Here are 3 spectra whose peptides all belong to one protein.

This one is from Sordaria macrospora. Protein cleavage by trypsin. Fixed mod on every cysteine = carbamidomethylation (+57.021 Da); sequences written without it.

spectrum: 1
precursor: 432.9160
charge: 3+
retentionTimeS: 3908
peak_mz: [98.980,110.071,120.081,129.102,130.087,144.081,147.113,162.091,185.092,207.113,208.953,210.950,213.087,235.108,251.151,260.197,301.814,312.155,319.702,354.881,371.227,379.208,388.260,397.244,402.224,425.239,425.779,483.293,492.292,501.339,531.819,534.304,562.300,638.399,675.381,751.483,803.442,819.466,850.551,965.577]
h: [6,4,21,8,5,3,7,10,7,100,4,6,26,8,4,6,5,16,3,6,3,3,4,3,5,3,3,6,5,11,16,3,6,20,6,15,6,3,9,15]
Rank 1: SFPDVLHLQLK
Probability: 0.99
Peak annotations: 110.071 = imm H, 120.081 = imm F, 129.102 = y1-H2O, 130.087 = y1-NH3, 147.113 = y1, 185.092 = internal-PD-CO, 207.113 = a2, 213.087 = internal-PD, 235.108 = b2, 251.151 = internal-LH, 260.197 = y2, 312.155 = internal-PDV, 319.702 = y5++, 354.881 = y9+++, 371.227 = y3-NH3, 379.208 = internal-HLQ, 425.239 = internal-PDVL, 425.779 = y7++, 483.293 = y8++, 492.292 = internal-LHLQ, 501.339 = y4, 531.819 = y9++, 562.300 = internal-PDVLH, 638.399 = y5, 675.381 = internal-PDVLHL, 751.483 = y6, 850.551 = y7, 965.577 = y8

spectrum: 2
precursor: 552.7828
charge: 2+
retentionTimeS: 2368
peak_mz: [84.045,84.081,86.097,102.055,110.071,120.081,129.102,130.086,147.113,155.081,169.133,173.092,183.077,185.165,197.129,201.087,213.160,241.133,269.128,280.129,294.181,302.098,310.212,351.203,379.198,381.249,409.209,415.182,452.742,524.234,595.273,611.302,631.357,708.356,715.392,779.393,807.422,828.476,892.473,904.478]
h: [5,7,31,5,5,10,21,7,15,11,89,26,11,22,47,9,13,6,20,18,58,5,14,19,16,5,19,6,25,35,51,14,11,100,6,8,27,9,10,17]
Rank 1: EAPVLAN[+0.9840]DFK
Probability: 0.99
Peak annotations: 84.045 = imm E-H2O, 84.081 = imm K-NH3, 86.097 = imm L/I, 102.055 = a1, 120.081 = imm F, 129.102 = y1-H2O, 130.086 = y1-NH3, 147.113 = y1, 169.133 = internal-PV-CO, 173.092 = a2, 183.077 = b2-H2O, 185.165 = internal-VL-CO, 197.129 = internal-PV, 201.087 = b2, 213.160 = internal-VL, 280.129 = b3-H2O, 294.181 = y2, 302.098 = internal-AN[+0.9840]D, 310.212 = internal-PVL, 379.198 = b4-H2O, 381.249 = internal-APVL, 409.209 = y3, 415.182 = internal-LAN[+0.9840]D, 452.742 = y8++, 524.234 = y4, 595.273 = y5, 611.302 = internal-PVLAN[+0.9840]D, 708.356 = y6, 807.422 = y7, 904.478 = y8

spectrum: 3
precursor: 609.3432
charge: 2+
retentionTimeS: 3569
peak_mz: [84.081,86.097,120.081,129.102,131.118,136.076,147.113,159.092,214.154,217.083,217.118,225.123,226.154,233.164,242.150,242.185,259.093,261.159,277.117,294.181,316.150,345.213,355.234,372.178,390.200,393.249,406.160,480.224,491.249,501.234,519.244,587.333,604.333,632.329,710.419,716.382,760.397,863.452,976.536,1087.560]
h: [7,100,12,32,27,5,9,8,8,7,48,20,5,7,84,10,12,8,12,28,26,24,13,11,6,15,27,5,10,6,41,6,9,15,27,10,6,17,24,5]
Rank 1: IQLFEEIKPT
Probability: 0.99
Peak annotations: 84.081 = imm K-NH3, 86.097 = imm L/I, 120.081 = imm F, 214.154 = a2, 217.118 = y2, 225.123 = b2-NH3, 226.154 = internal-KP, 233.164 = internal-LF-CO, 242.150 = b2, 242.185 = internal-IK, 259.093 = internal-EE, 261.159 = internal-LF, 277.117 = internal-FE, 345.213 = y3, 355.234 = b3, 372.178 = internal-EEI, 390.200 = internal-LFE, 406.160 = internal-FEE, 519.244 = internal-LFEE, 716.382 = y6, 863.452 = y7, 976.536 = y8, 1087.560 = y9-NH3

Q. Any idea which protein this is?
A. ubiquitinyl hydrolase 1 (SMACR_02643, A0A8S9A397).

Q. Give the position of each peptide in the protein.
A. EAPVLANDFK (45-54), SFPDVLHLQLK (413-423), IQLFEEIKPT (781-790).

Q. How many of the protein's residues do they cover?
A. 3% of the protein: 31 of 1162 residues.